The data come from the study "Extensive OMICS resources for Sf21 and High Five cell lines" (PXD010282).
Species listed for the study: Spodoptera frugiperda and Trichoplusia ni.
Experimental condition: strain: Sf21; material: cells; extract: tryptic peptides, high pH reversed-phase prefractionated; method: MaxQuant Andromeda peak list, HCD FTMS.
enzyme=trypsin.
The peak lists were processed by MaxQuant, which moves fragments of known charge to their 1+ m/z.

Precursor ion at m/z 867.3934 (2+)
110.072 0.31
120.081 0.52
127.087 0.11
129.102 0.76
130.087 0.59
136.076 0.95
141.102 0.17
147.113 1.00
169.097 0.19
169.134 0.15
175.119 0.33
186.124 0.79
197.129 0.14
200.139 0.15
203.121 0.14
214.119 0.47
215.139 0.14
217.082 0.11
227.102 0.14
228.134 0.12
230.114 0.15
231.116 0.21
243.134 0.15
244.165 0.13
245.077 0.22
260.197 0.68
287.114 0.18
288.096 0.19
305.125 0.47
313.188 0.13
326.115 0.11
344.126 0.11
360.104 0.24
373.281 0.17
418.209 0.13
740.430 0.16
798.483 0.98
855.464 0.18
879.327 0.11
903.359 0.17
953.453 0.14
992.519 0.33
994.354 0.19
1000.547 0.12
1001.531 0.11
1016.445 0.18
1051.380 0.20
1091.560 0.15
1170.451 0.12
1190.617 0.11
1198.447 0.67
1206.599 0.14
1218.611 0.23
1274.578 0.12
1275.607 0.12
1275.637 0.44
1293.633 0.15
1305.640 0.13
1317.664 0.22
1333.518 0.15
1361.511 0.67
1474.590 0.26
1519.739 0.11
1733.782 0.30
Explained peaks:
m/z 147.113: y1 +K
m/z 260.197: y2 +L
m/z 373.281: y3 +L
m/z 740.430: y6 +GFY
m/z 855.464: y7 +D
m/z 992.519: y8 +H
m/z 1218.611: y10 +PE
m/z 1275.637: y11 +G
m/z 344.126: b3 +C(+39.99)SI
m/z 879.327: b8
m/z 994.354: b9 +D
m/z 1051.380: b10 +G
m/z 1198.447: b11 +F
m/z 1361.511: b12 +Y
m/z 1474.590: b13 +L
m/z 129.102: y1-18
m/z 130.087: y1-17
m/z 326.115: b3-18
m/z 1170.451: a11
m/z 1333.518: a12
m/z 1733.782: precursor
m/z 227.102: internal PE
m/z 110.072: Imm-H
m/z 120.081: Imm-F
m/z 136.076: Imm-Y
Top hit: C(+39.99)SIDGPEHDGFYLLK, probability 0.70; else anything else, probability 0.30
Observed mass: 1732.772 Da